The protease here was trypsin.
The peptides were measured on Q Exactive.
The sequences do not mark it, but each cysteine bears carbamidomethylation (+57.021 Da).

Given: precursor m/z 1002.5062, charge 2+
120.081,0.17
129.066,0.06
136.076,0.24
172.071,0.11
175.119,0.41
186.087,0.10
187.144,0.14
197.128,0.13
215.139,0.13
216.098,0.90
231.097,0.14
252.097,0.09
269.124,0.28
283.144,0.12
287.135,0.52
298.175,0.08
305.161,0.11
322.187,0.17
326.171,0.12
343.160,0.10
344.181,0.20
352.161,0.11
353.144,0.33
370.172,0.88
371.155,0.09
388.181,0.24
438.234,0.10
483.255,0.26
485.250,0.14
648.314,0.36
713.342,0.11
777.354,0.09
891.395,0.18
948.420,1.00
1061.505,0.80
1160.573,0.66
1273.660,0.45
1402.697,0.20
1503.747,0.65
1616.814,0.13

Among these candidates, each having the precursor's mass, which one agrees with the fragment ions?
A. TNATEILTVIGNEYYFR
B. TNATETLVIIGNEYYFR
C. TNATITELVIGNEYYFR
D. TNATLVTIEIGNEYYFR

C, which is TNATITELVIGNEYYFR.

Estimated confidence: confident
Fragment annotation: {"imm. F": 120.081, "imm. Y": 136.076, "internal GN": 172.071, "y1": 175.119, "internal NA": 186.087, "internal TI-CO": 187.144, "internal TI-H2O": 197.128, "internal TI": 215.139, "b2": 216.098, "internal TE": 231.097, "b3-H2O": 269.124, "b3": 287.135, "y2-NH3": 305.161, "y2": 322.187, "internal ITE-H2O": 326.171, "internal ITE": 344.181, "b4-H2O": 370.172, "b4-NH3": 371.155, "b4": 388.181, "b5-H2O": 483.255, "y3": 485.250, "y4": 648.314, "b7-H2O": 713.342, "y5": 777.354, "y6": 891.395, "y7": 948.420, "y8": 1061.505, "y9": 1160.573, "y10": 1273.660, "y11": 1402.697, "y12": 1503.747}